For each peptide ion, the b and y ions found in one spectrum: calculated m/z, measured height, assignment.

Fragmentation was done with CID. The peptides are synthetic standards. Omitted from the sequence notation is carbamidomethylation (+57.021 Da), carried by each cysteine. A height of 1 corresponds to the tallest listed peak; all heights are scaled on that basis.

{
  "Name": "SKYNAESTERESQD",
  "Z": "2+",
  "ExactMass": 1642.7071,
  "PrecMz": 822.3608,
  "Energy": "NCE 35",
  "mz_values": [262.103,349.135,379.198,390.680,432.688,476.204,478.178,493.241,564.278,633.266,634.279,648.297,691.813,693.320,714.797,755.842,763.322,778.845,780.352,864.369,881.400,951.401,1010.443,1080.444,1151.481,1166.544,1265.524,1295.586,1382.618,1428.587],
  "intensity_values": [0.040,0.100,0.090,0.010,0.030,0.090,0.060,0.050,0.190,0.020,0.350,0.230,0.240,0.200,0.060,0.940,0.200,0.090,0.070,0.260,0.040,1.000,0.090,0.530,0.370,0.170,0.500,0.200,0.180,0.530],
  "label": ["y2","y3","b3","b7(2+)","y7(2+)","y8(2+)","y4","b4","b5","y11(2+)","y5","b11(2+)","b12(2+)","b6","y12(2+)","b13(2+)","y6","y13(2+)","b7","y7","b8","y8","b9","y9","y10","b10","y11","b11","b12","y12"]
}

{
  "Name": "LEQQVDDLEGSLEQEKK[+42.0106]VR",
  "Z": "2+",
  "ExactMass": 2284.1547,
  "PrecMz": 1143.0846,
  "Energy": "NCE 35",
  "mz_values": [371.193,444.293,499.251,572.388,598.320,672.859,701.430,713.346,729.402,786.915,828.373,829.489,844.429,893.963,941.457,957.992,958.532,1022.021,1056.029,1070.500,1071.616,1086.543,1127.521,1158.648,1214.554,1215.669,1327.638,1344.712,1456.680,1457.796,1572.823,1584.739,1687.850,1713.781,1786.918,1841.876],
  "intensity_values": [0.030,0.040,0.060,0.200,0.090,0.010,0.170,0.110,0.050,0.030,0.150,0.390,0.060,0.070,0.100,0.080,0.360,0.090,0.030,0.130,0.290,0.090,0.020,0.110,0.050,1.000,0.100,0.440,0.050,0.810,0.460,0.020,0.340,0.040,0.090,0.020],
  "label": ["b3","y3","b4","y4","b5","y11(2+)","y5","b6","y12(2+)","y13(2+)","b7","y6","y14(2+)","y15(2+)","b8","y16(2+)","y7","y17(2+)","b18(2+)","b9","y8","y18(2+)","b10","y9","b11","y10","b12","y11","b13","y12","y13","b14","y14","b15","y15","b16"]
}

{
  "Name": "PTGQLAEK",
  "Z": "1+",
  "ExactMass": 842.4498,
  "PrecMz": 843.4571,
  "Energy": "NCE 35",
  "mz_values": [256.129,276.155,347.193,384.188,460.277,497.272,568.309,588.335,645.357,697.352,746.404],
  "intensity_values": [0.020,0.020,0.090,0.460,0.290,0.410,0.640,0.050,0.540,1.000,0.150],
  "label": ["b3","y2","y3","b4","y4","b5","b6","y5","y6","b7","y7"]
}

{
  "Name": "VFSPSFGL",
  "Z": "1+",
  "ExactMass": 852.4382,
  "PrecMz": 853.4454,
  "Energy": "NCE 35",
  "mz_values": [336.192,423.224,431.229,518.261,520.277,607.309,665.329,722.351,754.377],
  "intensity_values": [0.050,0.020,0.010,0.040,1.000,0.480,0.310,0.120,0.020],
  "label": ["y3","y4","b4","b5","y5","y6","b6","b7","y7"]
}

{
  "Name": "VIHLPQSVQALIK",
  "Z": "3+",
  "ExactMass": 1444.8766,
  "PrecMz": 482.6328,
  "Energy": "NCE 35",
  "mz_values": [147.113,187.144,213.160,260.197,280.681,286.692,336.226,344.711,350.219,373.281,379.742,388.227,437.761,443.771,444.318,463.303,492.298,501.790,537.309,548.840,560.355,572.377,593.851,617.369,650.393,671.445,673.911,688.414,758.477,775.446,874.515],
  "intensity_values": [0.032,0.016,0.032,0.063,0.016,0.048,0.302,0.508,0.048,0.111,0.397,0.222,0.349,0.063,0.254,0.111,0.095,0.048,0.079,0.032,0.016,1.000,0.159,0.111,0.159,0.302,0.048,0.127,0.635,0.127,0.032],
  "label": ["y1","y3(2+)","b2","y2","b5(2+)","y5(2+)","y6(2+)","b6(2+)","b3","y3","y7(2+)","b7(2+)","b8(2+)","y8(2+)","y4","b4","y9(2+)","b9(2+)","b10(2+)","y10(2+)","b5","y5","b11(2+)","y11(2+)","b12(2+)","y6","y12(2+)","b6","y7","b7","b8"]
}

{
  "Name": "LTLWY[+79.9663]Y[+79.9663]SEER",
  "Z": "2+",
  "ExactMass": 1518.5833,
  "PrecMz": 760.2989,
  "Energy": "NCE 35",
  "mz_values": [304.162,328.223,382.137,433.204,503.651,514.302,520.236,596.691,653.233,703.757,1000.362,1006.295,1087.394,1192.375,1216.436,1305.459,1345.479],
  "intensity_values": [0.040,0.020,0.020,0.030,0.010,0.070,0.060,0.390,1.000,0.160,0.030,0.570,0.030,0.400,0.040,0.060,0.030],
  "label": ["y2","b3","y5(2+)","y3","y6(2+)","b4","y4","y7(2+)","y8(2+)","y9(2+)","b6","y6","b7","y7","b8","y8","b9"]
}

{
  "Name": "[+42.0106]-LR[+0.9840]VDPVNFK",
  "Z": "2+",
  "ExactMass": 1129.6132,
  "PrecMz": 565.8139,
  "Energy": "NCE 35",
  "mz_values": [294.181,313.187,362.205,408.224,409.724,412.255,419.227,488.267,492.761,507.293,527.282,604.345,719.372,723.404,818.441,837.446,975.526,984.515],
  "intensity_values": [0.090,0.380,0.010,0.080,0.020,0.310,0.020,0.660,0.020,0.020,0.110,0.200,0.740,0.040,1.000,0.060,0.010,0.070],
  "label": ["y2","b2","b6(2+)","y3","y7(2+)","b3","b7(2+)","y8(2+)","b8(2+)","y4","b4","y5","y6","b6","y7","b7","y8","b8"]
}

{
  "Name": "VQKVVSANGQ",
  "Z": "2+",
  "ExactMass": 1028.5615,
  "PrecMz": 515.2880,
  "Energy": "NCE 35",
  "mz_values": [147.076,204.098,228.134,318.141,356.229,356.721,389.178,401.725,413.743,442.253,455.298,465.754,476.210,554.366,575.278,641.398,674.347,712.435,802.442,826.478,883.500,930.500],
  "intensity_values": [0.063,0.063,0.284,0.253,0.179,0.032,0.147,0.053,0.063,0.495,0.379,0.253,0.905,1.000,0.368,0.274,0.253,0.568,0.684,0.179,0.631,0.042],
  "label": ["y1","y2","b2","y3","b3","b7(2+)","y4","y8(2+)","b8(2+)","b9(2+)","b4","y9(2+)","y5","b5","y6","b6","y7","b7","y8","b8","b9","y9"]
}

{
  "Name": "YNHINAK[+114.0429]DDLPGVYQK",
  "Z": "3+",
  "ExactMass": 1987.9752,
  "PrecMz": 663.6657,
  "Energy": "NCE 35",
  "mz_values": [275.171,278.114,346.192,402.734,415.172,438.235,460.248,478.241,517.761,528.257,535.754,537.303,593.268,594.325,638.830,642.299,649.810,674.349,691.377,698.336,713.337,726.847,731.370,776.381,787.912,804.461,856.442,857.913,913.463,919.488,921.942,955.474,1034.515,1185.528,1298.612],
  "intensity_values": [0.010,0.020,0.160,0.030,0.060,0.100,0.010,0.120,0.020,0.080,0.120,0.020,0.180,0.080,0.080,0.170,0.700,0.040,1.000,0.050,0.100,0.020,0.100,0.130,0.060,0.110,0.110,0.080,0.030,0.090,0.090,0.020,0.110,0.010,0.030],
  "label": ["y2","b2","y6(2+)","y7(2+)","b3","y3","y8(2+)","b7(2+)","y9(2+)","b4","b8(2+)","y4","b9(2+)","y5","y10(2+)","b5","b10(2+)","y11(2+)","y6","b11(2+)","b6","b12(2+)","y12(2+)","b13(2+)","y13(2+)","y7","y14(2+)","b14(2+)","y15(2+)","y8","b15(2+)","b7","y9","b9","b10"]
}

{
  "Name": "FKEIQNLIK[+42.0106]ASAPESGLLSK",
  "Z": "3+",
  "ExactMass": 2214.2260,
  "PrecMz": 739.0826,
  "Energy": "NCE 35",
  "mz_values": [347.229,415.735,517.334,518.297,578.840,604.366,614.358,615.340,646.356,657.874,693.393,728.424,733.409,806.441,830.462,849.957,873.483,878.467,901.499,935.009,970.539,986.567,988.531,991.552,1035.068,1059.568,1385.779],
  "intensity_values": [0.020,0.050,0.020,0.010,0.150,0.020,0.210,0.050,0.010,0.200,0.110,0.010,0.020,0.020,1.000,0.030,0.010,0.010,0.150,0.050,0.020,0.040,0.090,0.090,0.040,0.020,0.020],
  "label": ["y3","y8(2+)","y5","b4","b9(2+)","y6","b10(2+)","y12(2+)","b5","b11(2+)","b12(2+)","y14(2+)","y7","b14(2+)","y8","b15(2+)","b7","b16(2+)","y9","b17(2+)","y18(2+)","b8","y10","b18(2+)","b19(2+)","y11","b12"]
}

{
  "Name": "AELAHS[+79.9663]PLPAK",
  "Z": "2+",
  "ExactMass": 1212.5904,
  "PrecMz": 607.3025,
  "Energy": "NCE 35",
  "mz_values": [201.087,218.150,261.637,263.173,314.171,315.203,385.208,393.663,415.202,428.287,450.205,498.731,507.263,522.267,525.340,534.250,571.784,689.265,692.338,786.318,829.397,899.402,900.434,996.455,1013.518,1067.492],
  "intensity_values": [0.120,0.060,0.010,0.010,0.170,0.880,0.080,0.020,0.260,0.040,0.260,0.080,1.000,0.340,0.800,0.040,0.050,0.220,0.270,0.020,0.420,0.930,0.510,0.020,0.100,0.180],
  "label": ["b2","y2","b5(2+)","y5(2+)","b3","y3","b4","b7(2+)","y7(2+)","y4","b8(2+)","b9(2+)","y9(2+)","b5","y5","b10(2+)","y10(2+)","b6","y6","b7","y7","b8","y8","b9","y9","b10"]
}